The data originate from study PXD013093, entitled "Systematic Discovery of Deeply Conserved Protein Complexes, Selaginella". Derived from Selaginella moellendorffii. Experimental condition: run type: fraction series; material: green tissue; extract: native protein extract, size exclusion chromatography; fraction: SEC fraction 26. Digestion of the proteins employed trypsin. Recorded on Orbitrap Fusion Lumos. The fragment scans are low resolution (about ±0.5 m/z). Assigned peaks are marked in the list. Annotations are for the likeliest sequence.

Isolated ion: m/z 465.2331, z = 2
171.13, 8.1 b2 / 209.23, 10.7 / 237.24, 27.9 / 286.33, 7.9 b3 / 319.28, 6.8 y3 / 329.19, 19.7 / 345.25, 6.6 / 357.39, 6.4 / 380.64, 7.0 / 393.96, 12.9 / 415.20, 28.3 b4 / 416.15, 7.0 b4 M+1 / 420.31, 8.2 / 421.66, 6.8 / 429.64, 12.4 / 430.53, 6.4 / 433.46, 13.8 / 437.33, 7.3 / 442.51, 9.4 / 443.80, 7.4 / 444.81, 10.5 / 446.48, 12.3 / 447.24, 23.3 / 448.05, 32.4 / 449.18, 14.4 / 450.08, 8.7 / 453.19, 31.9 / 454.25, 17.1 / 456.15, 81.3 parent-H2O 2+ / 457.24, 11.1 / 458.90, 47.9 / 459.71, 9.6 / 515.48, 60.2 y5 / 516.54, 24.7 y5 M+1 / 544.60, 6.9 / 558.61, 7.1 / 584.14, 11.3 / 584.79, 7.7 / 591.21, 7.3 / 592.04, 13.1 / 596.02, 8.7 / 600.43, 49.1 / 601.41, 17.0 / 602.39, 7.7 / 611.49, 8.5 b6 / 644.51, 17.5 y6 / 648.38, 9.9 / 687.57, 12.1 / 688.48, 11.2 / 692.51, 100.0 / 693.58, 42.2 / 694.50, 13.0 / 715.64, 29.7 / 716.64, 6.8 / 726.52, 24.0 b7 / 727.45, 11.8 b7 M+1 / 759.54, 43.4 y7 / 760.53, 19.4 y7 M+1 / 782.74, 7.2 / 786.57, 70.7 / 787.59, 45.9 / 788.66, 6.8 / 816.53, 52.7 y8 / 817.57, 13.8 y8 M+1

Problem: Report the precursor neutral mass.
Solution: Multiplying (m/z − 1.00728) by 2 gives a neutral mass of 928.452 Da.

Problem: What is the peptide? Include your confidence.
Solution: LGDEPVDGK
ID confidence: near certain

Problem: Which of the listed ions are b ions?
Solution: b2, b3, b4, b6 and b7.

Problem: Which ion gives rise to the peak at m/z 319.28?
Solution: At m/z 319.28 the ion is y3, which denotes the last 3 residues (DGK), charge 1+.

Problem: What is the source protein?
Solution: Uncharacterized protein (SELMODRAFT_166437, D8QYR7), residues 100 to 108 (other genes whose proteins hold it: 1).